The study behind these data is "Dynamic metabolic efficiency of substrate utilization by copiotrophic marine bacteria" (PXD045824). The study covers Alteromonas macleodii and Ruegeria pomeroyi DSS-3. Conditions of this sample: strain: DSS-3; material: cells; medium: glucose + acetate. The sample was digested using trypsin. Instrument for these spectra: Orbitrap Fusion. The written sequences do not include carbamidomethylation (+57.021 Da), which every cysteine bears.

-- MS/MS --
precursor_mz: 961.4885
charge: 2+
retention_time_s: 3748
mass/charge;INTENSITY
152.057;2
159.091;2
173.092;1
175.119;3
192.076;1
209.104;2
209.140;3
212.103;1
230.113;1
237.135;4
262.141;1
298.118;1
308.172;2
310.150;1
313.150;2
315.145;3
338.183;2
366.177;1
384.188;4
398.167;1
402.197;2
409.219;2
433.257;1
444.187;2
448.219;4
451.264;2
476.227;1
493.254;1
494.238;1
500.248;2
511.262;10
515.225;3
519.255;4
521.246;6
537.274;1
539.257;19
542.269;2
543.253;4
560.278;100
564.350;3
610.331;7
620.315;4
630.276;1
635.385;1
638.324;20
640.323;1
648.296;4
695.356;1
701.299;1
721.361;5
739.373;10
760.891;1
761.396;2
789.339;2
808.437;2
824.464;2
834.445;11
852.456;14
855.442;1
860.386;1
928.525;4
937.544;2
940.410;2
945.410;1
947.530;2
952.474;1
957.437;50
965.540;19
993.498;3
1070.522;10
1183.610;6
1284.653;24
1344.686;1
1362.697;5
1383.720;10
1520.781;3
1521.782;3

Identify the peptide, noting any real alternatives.
TGATAHVTLIPAGGDPGSGSR
Match probability: 99%

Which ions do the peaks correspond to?
173.092 [AT internal], 175.119 [y1], 209.104 [AH internal], 209.140 [HV-CO internal], 212.103 [b3-H2O], 230.113 [b3], 237.135 [HV internal], 308.172 [AHV internal], 310.150 [TAH internal], 313.150 [b4-H2O], 338.183 [HVT internal], 384.188 [b5-H2O], 398.167 [PAGGD internal], 402.197 [b5], 409.219 [TAHV internal], 451.264 [HVTL internal], 511.262 [a6], 521.246 [b6-H2O], 539.257 [b6], 542.269 [y6-H2O], 543.253 [y6-NH3], 560.278 [y6], 610.331 [a7], 620.315 [b7-H2O], 638.324 [b7], 721.361 [b8-H2O], 739.373 [b8], 760.891 [y16++], 761.396 [y16++ isotope], 824.464 [a9], 834.445 [b9-H2O], 852.456 [b9], 860.386 [y10], 937.544 [a10], 940.410 [y11-NH3], 947.530 [b10-H2O], 957.437 [y11], 965.540 [b10], 1070.522 [y12], 1183.610 [y13], 1284.653 [y14], 1344.686 [b15-H2O], 1362.697 [b15], 1383.720 [y15], 1520.781 [y16], 1521.782 [y16 isotope]

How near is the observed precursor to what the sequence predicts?
m/z calculated: 961.4900. Resulting error: -1.5 ppm.